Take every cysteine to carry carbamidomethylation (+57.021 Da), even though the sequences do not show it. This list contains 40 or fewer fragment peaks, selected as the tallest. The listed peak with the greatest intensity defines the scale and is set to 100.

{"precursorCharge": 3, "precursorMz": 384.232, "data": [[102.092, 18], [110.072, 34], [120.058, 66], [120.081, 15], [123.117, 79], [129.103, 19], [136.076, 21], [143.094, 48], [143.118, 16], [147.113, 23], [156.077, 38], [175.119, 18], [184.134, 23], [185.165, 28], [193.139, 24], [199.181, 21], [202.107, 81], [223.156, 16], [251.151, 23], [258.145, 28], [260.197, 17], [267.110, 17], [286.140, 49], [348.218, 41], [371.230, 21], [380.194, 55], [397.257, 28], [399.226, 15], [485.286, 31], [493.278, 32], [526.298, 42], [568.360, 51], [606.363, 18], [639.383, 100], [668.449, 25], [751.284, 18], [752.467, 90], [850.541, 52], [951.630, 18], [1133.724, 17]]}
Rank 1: LN[Deamidated]GLLLEHIK, 98%
PTMs: deamidation on N2; Calculated monoisotopic mass: 1149.6758 Da; Share of listed intensity explained: 40%; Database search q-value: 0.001; Measured neutral mass: 1149.674 Da; Stretches of unproven order: L1-G3
Marked peaks:
- 639.383: y5
- 752.467: y6
- 380.194: int(LEH)
- 286.140: b3
- 526.298: y4
- 110.072: H immonium
- 493.278: int(LLEH)
- 397.257: y3
- 258.145: a3
- 147.113: y1
- 371.230: a4
- 129.103: y1-18
- 260.197: y2
- 399.226: b4

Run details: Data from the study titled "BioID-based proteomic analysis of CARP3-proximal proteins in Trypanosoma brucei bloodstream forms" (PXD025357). The sample originates from Trypanosoma brucei. The study asks which proteins lie close to the flagellar tip protein CARP3, which is needed for social motility and tsetse fly salivary gland colonization in Trypanosoma brucei. The sample: material: cells; time: bloodstream form. Proteins were subjected to digestion with trypsin. Data acquired on Q Exactive. Where isotope peaks gave a fragment's charge, it was converted to its singly charged m/z.